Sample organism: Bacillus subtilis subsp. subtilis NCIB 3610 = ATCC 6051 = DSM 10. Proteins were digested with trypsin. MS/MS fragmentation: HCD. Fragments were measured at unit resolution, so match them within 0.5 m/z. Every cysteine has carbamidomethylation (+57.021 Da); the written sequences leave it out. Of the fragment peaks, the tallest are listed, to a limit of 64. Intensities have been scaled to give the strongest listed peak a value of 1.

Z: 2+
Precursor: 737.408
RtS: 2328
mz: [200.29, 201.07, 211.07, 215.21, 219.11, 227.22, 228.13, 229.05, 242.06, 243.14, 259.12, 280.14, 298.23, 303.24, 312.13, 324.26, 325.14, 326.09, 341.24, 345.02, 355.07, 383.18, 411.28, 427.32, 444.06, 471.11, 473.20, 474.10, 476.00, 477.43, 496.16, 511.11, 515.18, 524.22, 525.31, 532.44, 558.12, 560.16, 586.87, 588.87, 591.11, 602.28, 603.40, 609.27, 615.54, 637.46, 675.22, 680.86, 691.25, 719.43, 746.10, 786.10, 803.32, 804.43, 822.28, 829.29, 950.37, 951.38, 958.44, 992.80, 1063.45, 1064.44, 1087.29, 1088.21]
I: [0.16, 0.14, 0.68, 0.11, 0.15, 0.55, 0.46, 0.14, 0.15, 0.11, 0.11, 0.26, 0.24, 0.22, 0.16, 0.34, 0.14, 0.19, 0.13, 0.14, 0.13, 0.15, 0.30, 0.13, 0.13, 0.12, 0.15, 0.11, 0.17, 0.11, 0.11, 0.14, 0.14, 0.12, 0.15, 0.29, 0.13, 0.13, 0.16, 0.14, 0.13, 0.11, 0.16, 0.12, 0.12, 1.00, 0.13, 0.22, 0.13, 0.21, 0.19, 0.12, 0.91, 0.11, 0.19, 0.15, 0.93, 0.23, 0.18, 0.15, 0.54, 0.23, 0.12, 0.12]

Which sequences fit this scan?
LSPLLFGGEQERK 99%

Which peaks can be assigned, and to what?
{"y11^2": 637.46, "y8": 950.37, "y7": 803.32, "y9": 1063.45, "b4": 411.28, "y9^2": 532.44, "b3-H2O": 280.14, "b3": 298.23, "y9 isotope": 1064.44, "y8 isotope": 951.38, "y2": 303.24, "y12^2": 680.86, "a4": 383.18, "y10^2": 588.87, "y4": 560.16, "b5": 524.22, "y7 isotope": 804.43}

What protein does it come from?
Putative cysteine desulfurase IscS 1 (iscS1, O34599), residues 220 to 232.